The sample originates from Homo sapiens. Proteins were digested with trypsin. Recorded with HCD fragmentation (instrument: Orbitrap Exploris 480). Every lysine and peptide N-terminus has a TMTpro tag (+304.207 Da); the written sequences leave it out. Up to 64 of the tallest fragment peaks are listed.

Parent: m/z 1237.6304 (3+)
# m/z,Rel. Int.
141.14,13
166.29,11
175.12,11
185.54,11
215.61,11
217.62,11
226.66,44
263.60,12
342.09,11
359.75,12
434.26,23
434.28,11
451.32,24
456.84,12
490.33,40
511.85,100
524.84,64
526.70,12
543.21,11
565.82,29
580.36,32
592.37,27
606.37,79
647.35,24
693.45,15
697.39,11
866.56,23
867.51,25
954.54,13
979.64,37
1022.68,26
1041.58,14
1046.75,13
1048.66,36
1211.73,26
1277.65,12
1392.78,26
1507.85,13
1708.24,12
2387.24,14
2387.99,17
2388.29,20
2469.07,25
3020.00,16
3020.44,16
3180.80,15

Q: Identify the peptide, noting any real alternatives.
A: EKLC[+47.9847]YVALDFEQEMATAASSSSLEK, good, 90%

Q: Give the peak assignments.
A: 451.32 y1, 580.36 y2, 693.45 y3, 867.51 y5, 954.54 y6, 1041.58 y7, 434.26 b1, 866.56 b2, 979.64 b3, 490.33 b3++, 565.82 b4++, 647.35 b5++, 1392.78 b6, 697.39 int KLC[+47.9847]

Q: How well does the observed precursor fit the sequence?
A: The calculated m/z equals 1237.6369; accordingly, the error equals -5.2 ppm.

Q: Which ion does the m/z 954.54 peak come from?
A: m/z 954.54 is labelled y6, which refers to the last 6 residues (SSSLEK), charge 1+.

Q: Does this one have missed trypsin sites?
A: Cleavage was missed after K2, for a total of 1.